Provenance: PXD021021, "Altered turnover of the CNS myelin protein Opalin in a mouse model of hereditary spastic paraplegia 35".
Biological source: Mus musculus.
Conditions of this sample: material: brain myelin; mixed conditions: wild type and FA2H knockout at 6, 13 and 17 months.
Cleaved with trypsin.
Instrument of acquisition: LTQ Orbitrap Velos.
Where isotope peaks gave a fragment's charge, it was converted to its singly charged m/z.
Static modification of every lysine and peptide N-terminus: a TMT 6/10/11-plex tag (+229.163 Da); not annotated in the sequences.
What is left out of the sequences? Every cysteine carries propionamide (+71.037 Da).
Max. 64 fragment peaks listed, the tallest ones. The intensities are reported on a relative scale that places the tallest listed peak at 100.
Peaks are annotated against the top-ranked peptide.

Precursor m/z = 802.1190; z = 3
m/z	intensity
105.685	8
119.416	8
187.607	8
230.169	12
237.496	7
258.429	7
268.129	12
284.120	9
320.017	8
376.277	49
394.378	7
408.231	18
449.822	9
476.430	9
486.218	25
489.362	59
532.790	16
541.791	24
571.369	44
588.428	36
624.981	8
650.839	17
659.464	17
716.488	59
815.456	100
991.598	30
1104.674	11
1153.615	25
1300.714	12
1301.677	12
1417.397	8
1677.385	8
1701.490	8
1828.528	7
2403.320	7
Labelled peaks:
- y1 +K, 376.28
- y2 +L, 489.36
- y3 +V, 588.43
- y4 +A, 659.46
- y5 +G, 716.49
- y8 +STS, 991.60
- y9 +I, 1104.67
- b3 +VLE, 571.37
- b5 +PM(+15.99), 815.46
- b9-H2O, 1153.62
- internal PSTAE, 486.22
- cleaved tag, 230.17
First choice: VLEPM(+15.99)PSTAEISTSGAVLK (firm)
Modifications: oxidation on M5; Calculated monoisotopic mass: 2403.3337 Da; Precursor error: +0.6 ppm; Matched intensity: 66%; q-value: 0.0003; Protein match: Contactin-1 (Cntn1, P12960); Organism: Mus musculus; Measured neutral mass: 2403.335 Da; Residues whose order the peaks leave open: V1-E3, P4-M5, P6-E10, S12-S14